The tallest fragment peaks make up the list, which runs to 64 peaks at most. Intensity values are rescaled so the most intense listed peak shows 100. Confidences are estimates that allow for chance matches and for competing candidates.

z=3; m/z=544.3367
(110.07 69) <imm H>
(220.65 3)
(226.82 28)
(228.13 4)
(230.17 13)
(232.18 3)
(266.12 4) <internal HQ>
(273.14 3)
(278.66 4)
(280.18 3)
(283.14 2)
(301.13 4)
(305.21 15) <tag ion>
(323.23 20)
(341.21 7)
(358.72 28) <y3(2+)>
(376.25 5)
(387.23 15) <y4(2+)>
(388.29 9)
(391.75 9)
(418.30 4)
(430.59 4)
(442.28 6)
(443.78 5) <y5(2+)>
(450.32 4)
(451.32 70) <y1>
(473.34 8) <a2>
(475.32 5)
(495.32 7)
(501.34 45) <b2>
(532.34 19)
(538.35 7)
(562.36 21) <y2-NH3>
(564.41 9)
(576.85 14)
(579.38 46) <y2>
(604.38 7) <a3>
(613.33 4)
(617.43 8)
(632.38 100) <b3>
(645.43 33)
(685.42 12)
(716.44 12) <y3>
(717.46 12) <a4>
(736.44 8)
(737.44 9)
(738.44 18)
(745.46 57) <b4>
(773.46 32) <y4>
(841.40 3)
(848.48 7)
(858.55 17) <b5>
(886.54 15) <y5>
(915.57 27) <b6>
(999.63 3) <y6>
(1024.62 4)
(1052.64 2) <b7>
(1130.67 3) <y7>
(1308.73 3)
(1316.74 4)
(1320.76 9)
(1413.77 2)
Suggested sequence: [TMTpro]-PVMIIGHQK[TMTpro] (99%)
Molecular formula: C62[13C]14H129N15[15N]4O17S | Theoretical neutral mass: 1629.9886 Da | Precursor error: -0.2 ppm | Explained intensity: 66% | Measured neutral mass: 1629.988 Da | Order taken from the database: P1-V2

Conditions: The enzyme used for digestion was trypsin. Source instrument: Orbitrap Fusion Lumos.